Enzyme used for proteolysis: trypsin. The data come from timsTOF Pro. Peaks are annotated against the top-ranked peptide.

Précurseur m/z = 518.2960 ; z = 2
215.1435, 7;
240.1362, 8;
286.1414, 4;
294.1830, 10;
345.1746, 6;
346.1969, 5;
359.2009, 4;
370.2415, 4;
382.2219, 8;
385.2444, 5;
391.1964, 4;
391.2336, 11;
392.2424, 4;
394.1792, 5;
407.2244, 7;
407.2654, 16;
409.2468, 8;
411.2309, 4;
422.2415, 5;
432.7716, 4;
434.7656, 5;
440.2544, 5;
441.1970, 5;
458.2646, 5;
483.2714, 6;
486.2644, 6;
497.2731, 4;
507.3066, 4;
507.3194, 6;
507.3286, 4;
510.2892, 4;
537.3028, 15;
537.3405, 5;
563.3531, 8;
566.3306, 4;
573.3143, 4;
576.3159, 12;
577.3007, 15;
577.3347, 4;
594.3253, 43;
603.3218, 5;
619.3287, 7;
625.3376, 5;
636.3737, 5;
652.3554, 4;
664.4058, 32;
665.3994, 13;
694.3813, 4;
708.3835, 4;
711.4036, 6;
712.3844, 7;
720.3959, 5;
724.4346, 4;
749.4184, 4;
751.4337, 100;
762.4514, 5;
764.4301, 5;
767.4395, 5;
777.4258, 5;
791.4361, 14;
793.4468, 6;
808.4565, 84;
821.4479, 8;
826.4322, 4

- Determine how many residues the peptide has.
  A total of 10 residues.

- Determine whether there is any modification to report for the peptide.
  No, none.

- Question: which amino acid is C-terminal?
  K = lysine.

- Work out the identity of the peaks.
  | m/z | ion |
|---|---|
| 294.1830 | y2 |
| 407.2654 | y3 |
| 432.7716 | y8²⁺ |
| 563.3531 | y5 |
| 664.4058 | y6 |
| 751.4337 | y7 |

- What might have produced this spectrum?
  {"NGISTGVIFK": "99%"}

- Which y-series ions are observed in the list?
  y2, y3, y5, y6, y7 and y8.

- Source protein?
  Mfa1 family fimbria major subunit (E1J06_19770, A0A0K2HG61), residues 363 to 372 (other genes whose proteins hold it: 2).

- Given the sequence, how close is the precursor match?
  The calculated m/z is 518.2953, so the error is +1.4 ppm.

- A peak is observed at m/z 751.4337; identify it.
  m/z 751.4337 is labelled y7, which refers to the last 7 residues (STGVIFK), charge 1+.